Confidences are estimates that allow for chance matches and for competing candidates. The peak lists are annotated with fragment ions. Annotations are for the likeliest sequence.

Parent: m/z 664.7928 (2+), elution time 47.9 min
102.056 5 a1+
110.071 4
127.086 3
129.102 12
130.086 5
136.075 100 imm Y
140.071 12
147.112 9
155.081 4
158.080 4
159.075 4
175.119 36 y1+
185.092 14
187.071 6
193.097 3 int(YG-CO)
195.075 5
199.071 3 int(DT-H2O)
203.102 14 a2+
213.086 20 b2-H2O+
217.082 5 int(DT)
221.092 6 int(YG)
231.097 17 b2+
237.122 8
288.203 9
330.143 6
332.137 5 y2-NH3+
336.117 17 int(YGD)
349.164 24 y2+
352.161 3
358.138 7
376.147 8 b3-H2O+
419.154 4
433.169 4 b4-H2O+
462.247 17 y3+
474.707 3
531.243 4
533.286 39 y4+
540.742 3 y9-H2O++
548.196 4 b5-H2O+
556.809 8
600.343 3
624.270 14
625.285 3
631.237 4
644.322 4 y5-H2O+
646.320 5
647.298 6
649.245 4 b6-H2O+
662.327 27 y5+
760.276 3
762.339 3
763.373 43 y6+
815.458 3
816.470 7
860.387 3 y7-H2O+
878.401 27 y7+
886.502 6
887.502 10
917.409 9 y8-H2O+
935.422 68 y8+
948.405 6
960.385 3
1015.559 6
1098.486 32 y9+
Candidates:
- ETYGDTEAIC(+71.04)R (confidence 0.90)
Elemental formula: C54H85N15O22S
Bond coverage: 9 of 10
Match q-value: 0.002
From protein: Plasma membrane calcium-transporting ATPase 2 (Atp2b2, Q9R0K7)
Precursor neutral mass: 1327.571 Da

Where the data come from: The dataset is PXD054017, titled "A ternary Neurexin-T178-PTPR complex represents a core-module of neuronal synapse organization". The study's record names Mus musculus and Rattus norvegicus. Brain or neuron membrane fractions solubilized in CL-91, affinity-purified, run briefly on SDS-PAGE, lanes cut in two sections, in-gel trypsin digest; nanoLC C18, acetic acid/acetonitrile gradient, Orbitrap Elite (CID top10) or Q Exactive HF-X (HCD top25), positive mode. Sample conditions: material: brain membrane fraction; treatment: none (input membranes); method: Q Exactive HF-X, HCD top25. Protein cleavage by trypsin. Fragmentation | HCD.